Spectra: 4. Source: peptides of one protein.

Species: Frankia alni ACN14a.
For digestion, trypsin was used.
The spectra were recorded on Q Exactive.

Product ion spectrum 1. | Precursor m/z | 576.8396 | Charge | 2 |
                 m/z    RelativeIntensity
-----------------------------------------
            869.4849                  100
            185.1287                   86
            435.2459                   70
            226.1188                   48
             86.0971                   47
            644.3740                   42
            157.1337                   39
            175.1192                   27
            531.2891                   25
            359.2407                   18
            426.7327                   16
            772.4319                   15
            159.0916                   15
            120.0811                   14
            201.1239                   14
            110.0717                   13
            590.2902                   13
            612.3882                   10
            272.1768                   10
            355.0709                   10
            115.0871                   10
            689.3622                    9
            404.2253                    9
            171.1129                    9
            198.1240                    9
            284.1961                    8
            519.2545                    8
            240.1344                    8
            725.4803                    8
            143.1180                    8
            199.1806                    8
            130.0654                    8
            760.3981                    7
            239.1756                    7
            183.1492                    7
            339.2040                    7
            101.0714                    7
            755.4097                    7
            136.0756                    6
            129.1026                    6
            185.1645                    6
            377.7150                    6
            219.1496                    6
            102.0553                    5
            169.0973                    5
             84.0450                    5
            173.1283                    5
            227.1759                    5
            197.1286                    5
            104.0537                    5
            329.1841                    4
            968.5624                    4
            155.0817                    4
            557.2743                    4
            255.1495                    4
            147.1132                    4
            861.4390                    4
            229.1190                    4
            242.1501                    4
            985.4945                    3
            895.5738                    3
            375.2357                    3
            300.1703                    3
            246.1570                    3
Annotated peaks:
- 175.12: y1 +R
- 359.24: y3 +AL
- 531.29: y5 +GD
- 644.37: y6 +I
- 772.43: y7 +Q
- 869.48: y8 +P
- 435.25: y8++
- 968.56: y9 +V
- 185.13: b2 +AL
- 284.20: b3 +V
- 755.41: y7-NH3
- 377.72: y7-H2O++
- 426.73: y8-NH3++
- 157.13: a2
- 143.12: internal IG-CO
- 171.11: internal IG
- 197.13: internal VP
- 198.12: internal PQ-CO
- 226.12: internal PQ
- 242.15: internal QI
- 339.20: internal PQI
- 84.05: imm. Q-NH3
- 86.10: imm. L/I
- 101.07: imm. Q
ID: ALVPQIGDALR
Reliability: near certain, 99%
Lower-ranked matches: nothing close
Further peaks fit a co-eluting peptide: WLAADPAAATAVADASAR (3+, m/z 576.63): y2 246.16, b2 300.17, y4 404.23, y5 519.25, b5 557.27, y6 590.29, y7 689.36, y8 760.40, y9 861.44

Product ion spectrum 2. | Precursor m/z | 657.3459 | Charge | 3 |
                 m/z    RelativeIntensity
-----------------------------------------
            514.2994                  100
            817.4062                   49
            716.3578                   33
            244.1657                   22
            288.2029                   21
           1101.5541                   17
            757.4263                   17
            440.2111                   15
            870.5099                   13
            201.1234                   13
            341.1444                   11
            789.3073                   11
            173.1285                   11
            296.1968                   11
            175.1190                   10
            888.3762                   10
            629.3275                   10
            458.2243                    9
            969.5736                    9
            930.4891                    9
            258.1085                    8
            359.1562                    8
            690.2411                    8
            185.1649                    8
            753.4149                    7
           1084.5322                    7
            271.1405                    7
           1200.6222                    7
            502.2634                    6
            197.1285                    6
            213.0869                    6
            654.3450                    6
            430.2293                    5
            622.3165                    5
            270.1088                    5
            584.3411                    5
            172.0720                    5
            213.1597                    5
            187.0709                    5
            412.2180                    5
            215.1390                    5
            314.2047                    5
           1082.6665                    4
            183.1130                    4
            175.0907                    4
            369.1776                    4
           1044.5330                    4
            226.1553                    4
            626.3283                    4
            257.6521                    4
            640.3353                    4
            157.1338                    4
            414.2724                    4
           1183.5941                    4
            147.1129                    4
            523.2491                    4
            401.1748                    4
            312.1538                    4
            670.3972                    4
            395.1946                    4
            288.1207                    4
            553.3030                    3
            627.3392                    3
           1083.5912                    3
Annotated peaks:
- 147.11: y1 +K
- 244.17: y2 +P
- 414.27: y4 +GL
- 670.40: y6 +QQ
- 757.43: y7 +S
- 870.51: y8 +L
- 969.57: y9 +V
- 1082.67: y10 +I
- 690.24: b7
- 789.31: b8 +V
- 888.38: b9 +V
- 226.16: y2-H2O
- 175.09: a2
ID: MADADADVVIVLSQQGLPK
Reliability: near certain, 99%
Lower-ranked matches: nothing close
Further peaks fit a co-eluting peptide: AGETVITVVGNLTSDPELR (3+, m/z 657.68): y1 175.12, b3 258.11, y2 288.20, b4 359.16, b5 458.22, y4 514.30, y5 629.33, y6 716.36, y7 817.41, y8 930.49, y9 1044.53, y10 1101.55, y11 1200.62

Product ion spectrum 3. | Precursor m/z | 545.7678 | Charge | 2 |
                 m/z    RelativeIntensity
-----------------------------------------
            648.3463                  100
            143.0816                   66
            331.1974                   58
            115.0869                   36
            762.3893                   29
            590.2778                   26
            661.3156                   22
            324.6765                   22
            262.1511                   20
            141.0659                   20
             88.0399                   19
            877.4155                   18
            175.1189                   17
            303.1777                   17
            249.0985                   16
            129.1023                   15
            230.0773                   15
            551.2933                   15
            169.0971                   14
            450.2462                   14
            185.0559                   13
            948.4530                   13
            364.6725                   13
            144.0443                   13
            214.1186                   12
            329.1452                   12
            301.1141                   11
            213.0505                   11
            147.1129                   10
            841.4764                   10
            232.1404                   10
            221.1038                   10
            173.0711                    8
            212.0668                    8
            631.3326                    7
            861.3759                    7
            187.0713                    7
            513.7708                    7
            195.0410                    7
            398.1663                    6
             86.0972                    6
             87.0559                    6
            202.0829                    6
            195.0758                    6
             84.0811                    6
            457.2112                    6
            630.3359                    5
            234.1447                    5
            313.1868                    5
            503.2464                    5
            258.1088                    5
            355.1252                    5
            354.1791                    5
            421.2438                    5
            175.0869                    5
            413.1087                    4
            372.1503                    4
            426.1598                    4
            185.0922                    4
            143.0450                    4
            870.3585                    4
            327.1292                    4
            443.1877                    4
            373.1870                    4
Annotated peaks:
- 175.12: y1 +R
- 232.14: y2 +G
- 303.18: y3 +A
- 450.25: y4 +F
- 551.29: y5 +T
- 648.35: y6 +P
- 324.68: y6++
- 762.39: y7 +N
- 877.42: y8 +D
- 948.45: y9 +A
- 143.08: b2 +AA
- 214.12: b3 +A
- 329.15: b4 +D
- 443.19: b5 +N
- 630.34: y6-H2O
- 373.19: y7-NH3++
- 426.16: b5-NH3
- 115.09: a2
- 187.07: internal AD
- 202.08: internal DN-CO
- 230.08: internal DN
- 258.11: internal AAD
- 301.11: internal ADN
- 327.13: internal DNP
- 372.15: internal AADN
- 398.17: internal ADNP
- 87.06: imm. N
- 88.04: imm. D
ID: AAADNPTFAGR
Reliability: near certain, 99%
Lower-ranked matches: nothing close

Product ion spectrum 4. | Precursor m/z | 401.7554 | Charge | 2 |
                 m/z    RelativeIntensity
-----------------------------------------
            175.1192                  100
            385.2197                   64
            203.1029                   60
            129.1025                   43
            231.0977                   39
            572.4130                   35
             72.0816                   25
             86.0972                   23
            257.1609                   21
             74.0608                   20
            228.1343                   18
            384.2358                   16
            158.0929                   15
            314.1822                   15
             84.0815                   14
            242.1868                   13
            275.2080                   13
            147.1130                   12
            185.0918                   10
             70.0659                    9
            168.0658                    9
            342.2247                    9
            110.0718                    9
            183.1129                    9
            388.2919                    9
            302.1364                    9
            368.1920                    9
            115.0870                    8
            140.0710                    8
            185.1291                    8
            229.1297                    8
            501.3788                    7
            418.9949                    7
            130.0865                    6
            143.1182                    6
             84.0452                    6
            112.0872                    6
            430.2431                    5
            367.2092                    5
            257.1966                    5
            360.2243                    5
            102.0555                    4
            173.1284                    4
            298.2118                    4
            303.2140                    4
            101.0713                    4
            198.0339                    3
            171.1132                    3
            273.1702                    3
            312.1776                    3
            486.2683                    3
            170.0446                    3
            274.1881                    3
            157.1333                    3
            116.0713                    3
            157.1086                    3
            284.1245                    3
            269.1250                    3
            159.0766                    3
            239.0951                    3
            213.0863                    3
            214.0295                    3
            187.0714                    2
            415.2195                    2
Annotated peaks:
- 147.11: y1 +K
- 275.21: y2 +K
- 388.29: y3 +L
- 501.38: y4 +L
- 572.41: y5 +A
- 231.10: b2 +TE
- 302.14: b3 +A
- 415.22: b4 +L
- 129.10: y1-H2O
- 130.09: y1-NH3
- 257.20: y2-H2O
- 342.22: y6-H2O++
- 213.09: b2-H2O
- 284.12: b3-H2O
- 74.06: a1
- 203.10: a2
- 298.21: internal ALL
- 84.05: imm. E-H2O
- 84.08: imm. K-NH3
- 86.10: imm. L/I
- 102.06: imm. E
ID: TEALLKK
Reliability: near certain, 99%
Lower-ranked matches: nothing close

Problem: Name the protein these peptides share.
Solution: ABC-type Fe3+-siderophores transport system (FRAAL4168, Q0RI61).

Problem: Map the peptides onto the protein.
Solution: TEALLKK (134-140), AAADNPTFAGR (141-151), MADADADVVIVLSQQGLPK (204-222), ALVPQIGDALR (268-278).

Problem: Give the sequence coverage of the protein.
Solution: 48 of 278 residues, which is 17%.